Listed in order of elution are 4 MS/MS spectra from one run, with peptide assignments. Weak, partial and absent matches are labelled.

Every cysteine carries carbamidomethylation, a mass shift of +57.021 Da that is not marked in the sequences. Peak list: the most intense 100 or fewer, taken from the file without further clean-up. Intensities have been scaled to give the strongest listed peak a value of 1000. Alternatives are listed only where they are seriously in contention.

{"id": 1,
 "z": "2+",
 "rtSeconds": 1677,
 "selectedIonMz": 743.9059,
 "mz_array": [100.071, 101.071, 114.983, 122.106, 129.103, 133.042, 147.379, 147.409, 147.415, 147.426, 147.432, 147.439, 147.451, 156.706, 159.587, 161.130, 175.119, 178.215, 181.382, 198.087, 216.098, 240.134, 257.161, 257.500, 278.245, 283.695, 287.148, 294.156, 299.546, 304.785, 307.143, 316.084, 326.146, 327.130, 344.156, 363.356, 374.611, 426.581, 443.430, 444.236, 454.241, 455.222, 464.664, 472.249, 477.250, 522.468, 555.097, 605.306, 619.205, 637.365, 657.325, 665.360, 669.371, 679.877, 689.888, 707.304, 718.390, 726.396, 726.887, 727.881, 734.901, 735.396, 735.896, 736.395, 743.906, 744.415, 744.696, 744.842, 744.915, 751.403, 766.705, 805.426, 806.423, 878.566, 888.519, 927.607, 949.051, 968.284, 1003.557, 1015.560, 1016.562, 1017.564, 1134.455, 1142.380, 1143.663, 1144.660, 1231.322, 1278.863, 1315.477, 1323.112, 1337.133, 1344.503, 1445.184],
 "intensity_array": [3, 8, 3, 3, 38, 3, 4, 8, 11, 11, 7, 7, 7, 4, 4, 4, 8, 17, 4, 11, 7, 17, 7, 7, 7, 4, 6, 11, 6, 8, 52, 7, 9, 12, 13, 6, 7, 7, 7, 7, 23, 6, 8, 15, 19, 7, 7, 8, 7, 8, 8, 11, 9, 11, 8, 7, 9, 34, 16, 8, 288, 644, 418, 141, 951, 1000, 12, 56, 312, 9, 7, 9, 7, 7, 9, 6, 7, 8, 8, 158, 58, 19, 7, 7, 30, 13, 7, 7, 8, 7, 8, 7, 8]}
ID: QSQKPLSLQGICK
Assignment confidence: 0.99
Modified residues: only the fixed ones
Precursor mass error: -0.1 ppm
Peak assignments: y2+ at 307.143; y4+ at 477.250; y5+ at 605.306; y6+ at 718.390; y7+ at 805.426; y9+ at 1015.560; y10+ at 1143.663; y12++ at 679.877; b2+ at 216.098; b3+ at 344.156; b4+ at 472.249; y1-H2O+ at 129.103; b2-H2O+ at 198.087; b3-H2O+ at 326.146; b3-NH3+ at 327.130; b4-H2O+ at 454.241; b4-NH3+ at 455.222; b6-NH3+ at 665.360; b7-H2O+ at 751.403; a1+ at 101.071; precursor-H2O++ at 734.901; precursor-NH3++ at 735.396; precursor++ at 743.906; QK internal at 257.161; immonium C(cam) at 133.042; precursor-NH3++ iso1 at 735.896; precursor-NH3++ iso2 at 736.395; precursor++ iso1 at 744.415; precursor++ iso2 at 744.915; y7+ iso1 at 806.423; y9+ iso1 at 1016.562; y9+ iso2 at 1017.564; y10+ iso1 at 1144.660

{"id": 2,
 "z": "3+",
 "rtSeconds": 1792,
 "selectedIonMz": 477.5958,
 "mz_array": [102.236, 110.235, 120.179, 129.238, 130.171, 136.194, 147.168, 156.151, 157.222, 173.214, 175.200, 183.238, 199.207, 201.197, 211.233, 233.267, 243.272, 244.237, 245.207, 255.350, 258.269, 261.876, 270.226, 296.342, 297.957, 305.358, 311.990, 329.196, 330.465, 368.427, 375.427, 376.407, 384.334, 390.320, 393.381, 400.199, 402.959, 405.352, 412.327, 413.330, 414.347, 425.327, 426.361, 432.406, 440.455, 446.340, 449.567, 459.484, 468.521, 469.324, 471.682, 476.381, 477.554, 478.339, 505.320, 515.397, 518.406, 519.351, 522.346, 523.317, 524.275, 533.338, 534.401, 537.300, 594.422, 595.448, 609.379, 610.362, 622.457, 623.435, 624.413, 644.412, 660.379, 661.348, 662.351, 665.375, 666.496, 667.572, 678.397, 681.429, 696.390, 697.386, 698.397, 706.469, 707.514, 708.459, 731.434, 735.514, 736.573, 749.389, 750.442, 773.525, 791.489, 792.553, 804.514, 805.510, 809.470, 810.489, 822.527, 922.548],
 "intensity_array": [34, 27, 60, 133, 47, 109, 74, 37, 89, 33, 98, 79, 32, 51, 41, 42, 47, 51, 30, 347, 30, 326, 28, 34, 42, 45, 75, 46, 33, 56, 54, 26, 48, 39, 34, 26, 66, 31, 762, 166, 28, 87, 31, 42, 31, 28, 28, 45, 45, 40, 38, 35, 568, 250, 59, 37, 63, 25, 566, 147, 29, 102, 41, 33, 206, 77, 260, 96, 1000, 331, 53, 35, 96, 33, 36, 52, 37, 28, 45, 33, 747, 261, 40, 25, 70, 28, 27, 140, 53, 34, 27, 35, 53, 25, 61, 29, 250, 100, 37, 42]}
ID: RSPAPLLSSPYSR
Assignment confidence: 0.60
Peak assignments: no ion series assigned

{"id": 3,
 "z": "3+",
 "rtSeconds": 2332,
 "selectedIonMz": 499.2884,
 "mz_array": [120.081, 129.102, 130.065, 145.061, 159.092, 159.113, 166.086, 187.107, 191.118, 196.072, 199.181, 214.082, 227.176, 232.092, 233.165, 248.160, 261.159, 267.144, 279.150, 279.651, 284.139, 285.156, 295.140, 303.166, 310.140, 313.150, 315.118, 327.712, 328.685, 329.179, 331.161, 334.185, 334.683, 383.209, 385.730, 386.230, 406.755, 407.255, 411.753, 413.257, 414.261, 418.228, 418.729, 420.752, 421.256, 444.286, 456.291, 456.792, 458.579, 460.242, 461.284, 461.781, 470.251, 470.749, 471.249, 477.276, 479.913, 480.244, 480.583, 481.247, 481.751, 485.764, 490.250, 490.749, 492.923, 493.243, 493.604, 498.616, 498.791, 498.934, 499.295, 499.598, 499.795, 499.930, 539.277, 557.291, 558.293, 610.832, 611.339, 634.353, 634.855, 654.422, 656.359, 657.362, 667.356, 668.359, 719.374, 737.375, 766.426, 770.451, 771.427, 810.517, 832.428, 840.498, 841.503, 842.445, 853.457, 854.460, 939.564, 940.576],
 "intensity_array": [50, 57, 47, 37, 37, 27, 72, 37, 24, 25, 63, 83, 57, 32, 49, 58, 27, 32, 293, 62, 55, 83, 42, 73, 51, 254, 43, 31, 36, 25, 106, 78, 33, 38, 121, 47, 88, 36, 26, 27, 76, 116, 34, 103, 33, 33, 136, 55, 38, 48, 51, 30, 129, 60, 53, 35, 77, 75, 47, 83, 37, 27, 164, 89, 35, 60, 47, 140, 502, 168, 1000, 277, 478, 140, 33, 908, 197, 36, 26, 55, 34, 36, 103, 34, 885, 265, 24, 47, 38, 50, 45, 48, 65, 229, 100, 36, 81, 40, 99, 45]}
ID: LKTTLPWVPPDTK
Assignment confidence: 0.99
Modified residues: none
Precursor mass error: -0.8 ppm
Peak assignments: y2+ at 248.160; y4+ at 460.242; y5+ at 557.291; y5++ at 279.150; y6+ at 656.359; y6++ at 328.685; y7+ at 842.445; y8++ at 470.251; b4+ at 444.286; b6+ at 654.422; b6++ at 327.712; b7+ at 840.498; b7++ at 420.752; b8+ at 939.564; y1-H2O+ at 129.102; y5-H2O+ at 539.277; b7-H2O++ at 411.753; b8-H2O++ at 461.284; PPD internal at 310.140; PWV internal at 383.209; immonium W at 159.092; y5++ iso1 at 279.651; b7++ iso1 at 421.256; y8++ iso1 at 470.749; y8++ iso2 at 471.249; y5+ iso1 at 558.293; y6+ iso1 at 657.362; b7+ iso1 at 841.503

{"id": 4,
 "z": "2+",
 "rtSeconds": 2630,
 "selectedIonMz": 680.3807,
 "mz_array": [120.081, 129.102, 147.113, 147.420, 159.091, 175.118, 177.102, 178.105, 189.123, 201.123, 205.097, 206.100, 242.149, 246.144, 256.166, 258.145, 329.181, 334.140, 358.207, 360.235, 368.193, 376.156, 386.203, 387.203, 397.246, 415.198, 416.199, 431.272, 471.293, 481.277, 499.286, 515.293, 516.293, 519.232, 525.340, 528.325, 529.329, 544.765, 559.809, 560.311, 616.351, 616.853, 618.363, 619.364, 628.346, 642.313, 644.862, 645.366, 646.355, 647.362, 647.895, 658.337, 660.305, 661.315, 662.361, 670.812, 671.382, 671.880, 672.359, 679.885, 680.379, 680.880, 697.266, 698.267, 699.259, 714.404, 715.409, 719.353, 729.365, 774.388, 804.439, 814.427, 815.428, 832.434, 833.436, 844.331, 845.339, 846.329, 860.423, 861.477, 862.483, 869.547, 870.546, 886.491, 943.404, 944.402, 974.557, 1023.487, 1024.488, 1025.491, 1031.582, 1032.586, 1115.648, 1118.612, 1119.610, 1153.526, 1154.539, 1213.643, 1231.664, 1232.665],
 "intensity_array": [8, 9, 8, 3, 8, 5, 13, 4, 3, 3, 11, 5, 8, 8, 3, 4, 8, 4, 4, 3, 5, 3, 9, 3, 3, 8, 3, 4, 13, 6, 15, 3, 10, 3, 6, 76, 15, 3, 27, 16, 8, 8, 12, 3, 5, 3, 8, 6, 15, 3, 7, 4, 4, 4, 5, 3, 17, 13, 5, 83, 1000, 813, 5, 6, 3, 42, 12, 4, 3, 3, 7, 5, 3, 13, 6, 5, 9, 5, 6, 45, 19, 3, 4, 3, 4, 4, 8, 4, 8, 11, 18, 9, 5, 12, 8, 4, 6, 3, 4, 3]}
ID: AGLSGLFWPAGRK
Assignment confidence: 0.99
Modified residues: none
Precursor mass error: +0.7 ppm
Peak assignments: y1+ at 147.113; y3+ at 360.235; y4+ at 431.272; y5+ at 528.325; y6+ at 714.404; y7+ at 861.477; y8+ at 974.557; y9+ at 1031.582; y9++ at 516.293; y10+ at 1118.612; y10++ at 559.809; y11++ at 616.351; y12++ at 644.862; b3+ at 242.149; b4+ at 329.181; b5+ at 386.203; b6+ at 499.286; b7+ at 646.355; b8+ at 832.434; b12+ at 1213.643; y1-H2O+ at 129.102; b5-H2O+ at 368.193; b6-H2O+ at 481.277; b7-H2O+ at 628.346; b8-H2O+ at 814.427; a5+ at 358.207; a6+ at 471.293; a7+ at 618.363; a8+ at 804.439; precursor++ at 680.379; LS internal at 201.123; GLS internal at 258.145; immonium F at 120.081; immonium W at 159.091; b5+ iso1 at 387.203; y5+ iso1 at 529.329; y10++ iso1 at 560.311; y11++ iso1 at 616.853; a7+ iso1 at 619.364; y12++ iso1 at 645.366; b7+ iso1 at 647.362; precursor++ iso1 at 680.880; y6+ iso1 at 715.409; b8-H2O+ iso1 at 815.428; b8+ iso1 at 833.436; y7+ iso1 at 862.483; y9+ iso1 at 1032.586; y10+ iso1 at 1119.610

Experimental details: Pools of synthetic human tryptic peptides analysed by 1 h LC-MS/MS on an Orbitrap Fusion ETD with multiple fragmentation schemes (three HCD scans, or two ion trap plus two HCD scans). Sample details: run type: standard. Ions fragmented via HCD. These are synthetic peptides, not a digest.